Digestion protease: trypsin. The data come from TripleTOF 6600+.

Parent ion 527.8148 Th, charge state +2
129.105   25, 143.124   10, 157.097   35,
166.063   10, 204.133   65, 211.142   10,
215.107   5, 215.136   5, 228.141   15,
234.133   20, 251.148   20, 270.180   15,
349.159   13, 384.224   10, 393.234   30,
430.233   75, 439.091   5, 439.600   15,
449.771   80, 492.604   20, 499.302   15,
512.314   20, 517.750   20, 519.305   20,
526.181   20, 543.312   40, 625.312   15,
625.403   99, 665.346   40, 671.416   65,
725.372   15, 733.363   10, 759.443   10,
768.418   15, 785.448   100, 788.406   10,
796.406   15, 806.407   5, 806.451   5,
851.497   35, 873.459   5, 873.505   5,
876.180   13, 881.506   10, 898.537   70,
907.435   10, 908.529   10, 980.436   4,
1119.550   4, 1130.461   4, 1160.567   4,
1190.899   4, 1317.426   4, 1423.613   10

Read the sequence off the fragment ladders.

Taking the precursor at m/z 527.8148 with its charge of 2+, we get a neutral mass of 1053.615 Da.

From a start of water plus a proton (19.018), the y ions read from the C-terminal end:
y2 204.133: +185.115 = maybe G + K; order not shown
y4 430.233: +226.100 = maybe E + P; order not shown
y5 543.312: +113.079 = L/I
y6 671.416: +128.104 = K
y7 785.448: +114.032 = N
y8 898.537: +113.089 = L/I
Difference between MH+ and the last y ion: 156.09 = maybe R, or G + V; order not shown

b series, read from the N-terminus, starting from a proton (1.007):
b? 157.097: +156.090 = maybe R, or G + V; order not shown
b? 270.180: +113.083 = L/I
b? 384.224: +114.044 = N
b? 512.314: +128.090 = K
b? 625.403: +113.089 = L/I
b? 851.497: +226.094 = maybe E + P; order not shown
b? 908.529: +57.032 = G
From the final b ion to the full peptide (MH+, water subtracted): 128.08 = K

Result: [156.090]LNKL[226.094]GK, incomplete where a mass is shown. L stands for leucine or isoleucine, which have the same mass.

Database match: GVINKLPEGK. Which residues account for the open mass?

- GV: calculated 156.090, observed 156.090
- PE: calculated 226.095, observed 226.094
The peptide's calculated mass is 1053.618 Da.

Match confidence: 99%
Peak identities: 204.133 [y2]; 430.233 [y4]; 543.312 [y5]; 671.416 [y6]; 785.448 [y7]; 393.234 [y7++]; 898.537 [y8]; 449.771 [y8++]; 499.302 [y9++]; 157.097 [b2]; 270.180 [b3]; 384.224 [b4]; 512.314 [b5]; 625.403 [b6]; 851.497 [b8]; 908.529 [b9]; 768.418 [y7-NH3]; 881.506 [y8-NH3]; 129.105 [a2]; 519.305 [precursor-NH3++]; 211.142 [LP internal]